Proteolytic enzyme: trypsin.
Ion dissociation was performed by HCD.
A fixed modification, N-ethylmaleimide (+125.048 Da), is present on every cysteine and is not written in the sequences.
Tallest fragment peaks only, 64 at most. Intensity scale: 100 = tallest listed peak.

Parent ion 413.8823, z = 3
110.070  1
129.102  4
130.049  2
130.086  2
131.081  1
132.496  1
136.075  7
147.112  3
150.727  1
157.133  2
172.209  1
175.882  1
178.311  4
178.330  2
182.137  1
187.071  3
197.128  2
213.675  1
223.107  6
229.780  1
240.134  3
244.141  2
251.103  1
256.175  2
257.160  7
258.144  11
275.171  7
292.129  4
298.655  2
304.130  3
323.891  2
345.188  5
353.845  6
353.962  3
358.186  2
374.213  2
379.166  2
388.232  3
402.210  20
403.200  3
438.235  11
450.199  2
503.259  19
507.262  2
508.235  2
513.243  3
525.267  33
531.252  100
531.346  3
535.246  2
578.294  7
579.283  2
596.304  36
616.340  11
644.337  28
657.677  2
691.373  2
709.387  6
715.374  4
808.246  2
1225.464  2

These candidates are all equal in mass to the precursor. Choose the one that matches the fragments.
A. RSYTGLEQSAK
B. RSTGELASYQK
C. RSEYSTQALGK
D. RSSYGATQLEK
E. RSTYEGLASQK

It is B, RSTGELASYQK. b and y ions matched to peaks: 2 for A, 14 for B, 2 for C, 2 for D and 4 for E.

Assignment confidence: 0.99
Peak annotations:
y1: 147.112
y2: 275.171
y3: 438.235
y4: 525.267
y5: 596.304
y5++: 298.655
y6: 709.387
b2: 244.141
b3: 345.188
b4: 402.210
b5: 531.252
b6: 644.337
b7: 715.374
b7++: 358.186
y1-H2O: 129.102
y1-NH3: 130.086
y2-H2O: 257.160
y2-NH3: 258.144
y4-NH3: 508.235
y5-H2O: 578.294
y5-NH3: 579.283
y6-H2O: 691.373
b5-H2O: 513.243
a4: 374.213
a5: 503.259
a6: 616.340
internal GE: 187.071
internal SY-CO: 223.107
internal SY: 251.103
internal YQ: 292.129
internal ASYQ: 450.199
imm(Y): 136.075